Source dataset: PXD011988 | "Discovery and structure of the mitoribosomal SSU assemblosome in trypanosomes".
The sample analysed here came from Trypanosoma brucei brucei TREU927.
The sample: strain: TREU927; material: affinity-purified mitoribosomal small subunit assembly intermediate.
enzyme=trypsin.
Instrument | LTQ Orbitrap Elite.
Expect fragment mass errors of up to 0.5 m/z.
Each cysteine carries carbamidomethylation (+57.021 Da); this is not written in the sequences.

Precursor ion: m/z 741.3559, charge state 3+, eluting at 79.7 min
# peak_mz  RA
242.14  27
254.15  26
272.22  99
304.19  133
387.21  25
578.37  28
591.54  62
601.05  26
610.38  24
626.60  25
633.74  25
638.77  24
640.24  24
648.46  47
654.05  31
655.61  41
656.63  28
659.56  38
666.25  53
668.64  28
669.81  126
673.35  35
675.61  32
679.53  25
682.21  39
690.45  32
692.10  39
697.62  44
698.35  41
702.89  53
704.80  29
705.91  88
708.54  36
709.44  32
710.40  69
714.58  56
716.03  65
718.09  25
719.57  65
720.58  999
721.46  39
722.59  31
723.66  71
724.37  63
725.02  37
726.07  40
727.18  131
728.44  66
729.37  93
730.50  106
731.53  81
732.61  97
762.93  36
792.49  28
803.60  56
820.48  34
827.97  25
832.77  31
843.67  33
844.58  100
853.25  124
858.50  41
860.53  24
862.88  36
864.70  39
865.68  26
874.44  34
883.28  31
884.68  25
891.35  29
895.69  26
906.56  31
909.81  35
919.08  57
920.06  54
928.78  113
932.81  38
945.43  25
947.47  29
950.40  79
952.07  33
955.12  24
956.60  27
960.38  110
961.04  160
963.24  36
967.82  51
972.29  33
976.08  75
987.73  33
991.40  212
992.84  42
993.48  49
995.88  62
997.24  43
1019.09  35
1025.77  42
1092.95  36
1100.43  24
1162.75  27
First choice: YDWNAGLAISTNLADVMDPR (prob. 90%)
Calculated monoisotopic mass: 2221.0474 Da; Mass error: -0.7 ppm; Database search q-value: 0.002; Protein: Uncharacterized protein (TB927.1.1200, Q4GZ99); Position in protein: 303-322; Organism: Trypanosoma brucei
Labelled peaks:
b16^2: 853.25
y2: 272.22
y6: 732.61
b7: 820.48
b8: 891.35
y3: 387.21